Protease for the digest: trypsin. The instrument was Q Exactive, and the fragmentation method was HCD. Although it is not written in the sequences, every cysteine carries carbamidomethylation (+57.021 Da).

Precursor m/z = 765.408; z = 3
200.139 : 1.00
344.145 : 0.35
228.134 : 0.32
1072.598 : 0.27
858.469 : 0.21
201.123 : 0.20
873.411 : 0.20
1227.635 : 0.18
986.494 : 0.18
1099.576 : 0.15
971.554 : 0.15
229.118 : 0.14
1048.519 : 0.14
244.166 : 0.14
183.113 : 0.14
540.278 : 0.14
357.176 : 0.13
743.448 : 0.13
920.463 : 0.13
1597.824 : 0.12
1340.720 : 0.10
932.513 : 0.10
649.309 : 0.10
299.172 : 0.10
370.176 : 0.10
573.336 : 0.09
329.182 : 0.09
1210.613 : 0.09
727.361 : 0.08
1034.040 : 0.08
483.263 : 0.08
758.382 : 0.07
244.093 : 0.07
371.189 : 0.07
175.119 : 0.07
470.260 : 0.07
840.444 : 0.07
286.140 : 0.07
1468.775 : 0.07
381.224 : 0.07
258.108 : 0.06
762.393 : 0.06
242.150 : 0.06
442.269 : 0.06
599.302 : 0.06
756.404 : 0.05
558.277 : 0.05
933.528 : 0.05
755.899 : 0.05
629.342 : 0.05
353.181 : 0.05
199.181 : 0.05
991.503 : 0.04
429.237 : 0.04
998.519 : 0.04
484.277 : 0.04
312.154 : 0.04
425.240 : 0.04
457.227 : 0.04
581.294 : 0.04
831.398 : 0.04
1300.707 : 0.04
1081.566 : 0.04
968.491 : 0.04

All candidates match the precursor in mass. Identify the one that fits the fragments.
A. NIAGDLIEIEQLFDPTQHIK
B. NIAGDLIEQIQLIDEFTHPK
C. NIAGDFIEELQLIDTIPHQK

B
Matched b and y ion counts: 6 for A, 15 for B and 4 for C.

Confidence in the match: almost certain
Identified fragments:
ion	m/z
a2	200.139
internal DL-CO	201.123
b2	228.134
internal DL	229.118
internal QI	242.150
internal AGD	244.093
y2	244.166
internal EQ	258.108
internal GDL	286.140
b3	299.172
internal IEQ-H2O	353.181
internal IAGD	357.176
internal IEQ	371.189
y3	381.224
internal QLID	470.260
internal LIEQ	484.277
y5	629.342
y6	758.382
y7	873.411
y8-H2O	968.491
y8	986.494
y17 2+	998.519
y18 2+	1034.040
y9-H2O	1081.566
y9	1099.576
y10-NH3	1210.613
y10	1227.635
y11	1340.720
y12	1468.775
y13	1597.824